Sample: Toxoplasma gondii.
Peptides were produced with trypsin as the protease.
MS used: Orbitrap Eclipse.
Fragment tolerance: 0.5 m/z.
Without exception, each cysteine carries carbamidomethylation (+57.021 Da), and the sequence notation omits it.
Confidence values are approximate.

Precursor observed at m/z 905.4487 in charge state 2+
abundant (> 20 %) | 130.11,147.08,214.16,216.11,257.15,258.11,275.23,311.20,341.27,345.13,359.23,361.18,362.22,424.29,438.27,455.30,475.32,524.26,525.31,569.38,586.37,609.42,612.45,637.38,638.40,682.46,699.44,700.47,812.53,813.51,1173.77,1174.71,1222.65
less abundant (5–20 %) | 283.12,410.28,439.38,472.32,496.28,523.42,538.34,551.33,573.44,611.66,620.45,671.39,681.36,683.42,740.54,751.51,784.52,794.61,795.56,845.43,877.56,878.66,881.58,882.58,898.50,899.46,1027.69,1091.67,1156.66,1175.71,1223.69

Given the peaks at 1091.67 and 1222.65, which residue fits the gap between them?
It works out to 130.98, which fits methionine (M) (residue mass 131.04).

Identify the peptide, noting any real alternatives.
1) NVM(+15.99)YLPSGVNMLLSQQ (confidence 99%)

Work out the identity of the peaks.
147.08 [y1] | 275.23 [y2] | 362.22 [y3] | 475.32 [y4] | 1173.77 [y11] | 214.16 [b2] | 361.18 [b3] | 524.26 [b4] | 637.38 [b5] | 1091.67 [b10] | 1222.65 [b11] | 130.11 [y1-NH3] | 257.15 [y2-H2O] | 258.11 [y2-NH3] | 1156.66 [y11-NH3] | 496.28 [a4] | 609.42 [a5] | 525.31 [b4 13C] | 638.40 [b5 13C] | 1174.71 [y11 13C] | 1223.69 [b11 13C]

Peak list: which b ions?
b2, b3, b4, b5, b10 and b11.

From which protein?
Prohibitin (TGME49_243950, A0A125YRG3), residues 256 to 271.